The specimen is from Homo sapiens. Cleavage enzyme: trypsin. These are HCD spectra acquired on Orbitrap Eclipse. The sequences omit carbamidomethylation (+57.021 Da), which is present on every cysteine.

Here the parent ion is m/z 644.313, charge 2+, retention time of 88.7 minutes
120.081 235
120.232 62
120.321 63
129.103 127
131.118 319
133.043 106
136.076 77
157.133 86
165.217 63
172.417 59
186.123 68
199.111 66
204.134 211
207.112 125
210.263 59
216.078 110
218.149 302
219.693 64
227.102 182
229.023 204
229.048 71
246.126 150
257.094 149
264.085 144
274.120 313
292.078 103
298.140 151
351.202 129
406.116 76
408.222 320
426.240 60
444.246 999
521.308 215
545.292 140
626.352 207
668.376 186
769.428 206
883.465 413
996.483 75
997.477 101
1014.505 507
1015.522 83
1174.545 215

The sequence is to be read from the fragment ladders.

The precursor is at m/z 644.313, its charge is 2+, and its neutral mass is 1286.611 Da.

y-ion series, C-terminus onward, starting at 19.018 (water plus a proton):
y2 204.134: +185.116 = possibly G + K
y3 351.202: +147.068 = F
y4 408.222: +57.020 = G
y5 521.308: +113.086 = L/I
y6 668.376: +147.068 = F
y7 769.428: +101.052 = T
y8 883.465: +114.037 = N
y9 1014.505: +131.040 = M
y10 1174.545: +160.040 = C(+57.02)
Subtract the last y ion from the whole peptide (MH+): 113.07 = L/I

Together the steps give LCMNTFLGF<gap 185.116>, with each open stretch written as its mass. Each L may be isoleucine.

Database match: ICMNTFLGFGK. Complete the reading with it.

- GK: calculated 185.116, observed 185.116
Peptide mass: 1286.615 Da (calculated).

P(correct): 99%
Peak annotations:
- 1014.505: y9
- 883.465: y8
- 408.222: y4
- 274.120: b2
- 120.081: Imm-F
- 521.308: y5
- 1174.545: y10
- 204.134: y2
- 769.428: y7
- 668.376: y6
- 246.126: a2
- 264.085: int CM-CO
- 351.202: y3
- 129.103: y1-H2O
- 133.043: Imm-C(cam)
- 292.078: int CM
- 997.477: y9-NH3
- 186.123: y2-H2O